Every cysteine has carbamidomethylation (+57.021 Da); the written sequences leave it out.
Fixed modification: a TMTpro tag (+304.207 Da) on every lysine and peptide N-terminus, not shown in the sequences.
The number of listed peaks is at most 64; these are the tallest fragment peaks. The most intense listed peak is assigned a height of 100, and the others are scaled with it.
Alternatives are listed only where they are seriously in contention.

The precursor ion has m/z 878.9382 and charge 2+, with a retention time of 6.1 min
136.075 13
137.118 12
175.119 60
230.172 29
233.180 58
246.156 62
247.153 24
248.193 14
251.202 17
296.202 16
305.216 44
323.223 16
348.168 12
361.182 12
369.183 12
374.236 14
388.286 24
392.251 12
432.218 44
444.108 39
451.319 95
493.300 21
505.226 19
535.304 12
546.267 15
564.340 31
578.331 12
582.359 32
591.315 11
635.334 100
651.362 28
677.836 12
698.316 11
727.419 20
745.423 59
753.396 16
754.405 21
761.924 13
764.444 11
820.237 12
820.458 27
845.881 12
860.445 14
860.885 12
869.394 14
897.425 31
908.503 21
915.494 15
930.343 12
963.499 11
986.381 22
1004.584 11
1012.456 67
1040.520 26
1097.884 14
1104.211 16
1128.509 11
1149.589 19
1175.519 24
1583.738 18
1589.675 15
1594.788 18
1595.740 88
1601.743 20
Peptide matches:
- SENFDDYMK | 99%
Elemental formula: C65[13C]14H119N13[15N]4O25S | Calculated mass: 1755.8635 Da | Precursor mass error: -0.9 ppm | Explained intensity: 32% | Bond coverage: 6 of 8 | Precursor neutral mass: 1755.862 Da | Peptide ends: one end was not made by the enzyme | Order taken from the database: E2-N3, F4-D5
Ions assigned: 451.319 [y1+], 582.359 [y2+], 745.423 [y3+], 860.445 [y4+], 392.251 [b1+], 635.334 [b3+], 897.425 [b5+], 1012.456 [b6+], 1175.519 [b7+], 493.300 [a2+], 136.075 [Imm-Y], 305.216 [intact tag]

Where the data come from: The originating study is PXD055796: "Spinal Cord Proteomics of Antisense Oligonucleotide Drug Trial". This one is from Homo sapiens. Post-mortem spinal cord tissue from C9orf72 ALS patients treated with the antisense oligonucleotide BIIB078, untreated C9orf72 ALS cases and controls was profiled by global proteomics to assess target engagement and proteome changes. Samples were TMT-multiplexed in two batches, each fractionated offline by high-pH reversed-phase chromatography. Experimental condition: run type: fraction series; material: spinal cord tissue; extract: high-pH reversed-phase peptide fraction; fraction: 60. Protease used: trypsin. Fragmentation: HCD; instrument: Orbitrap Astral.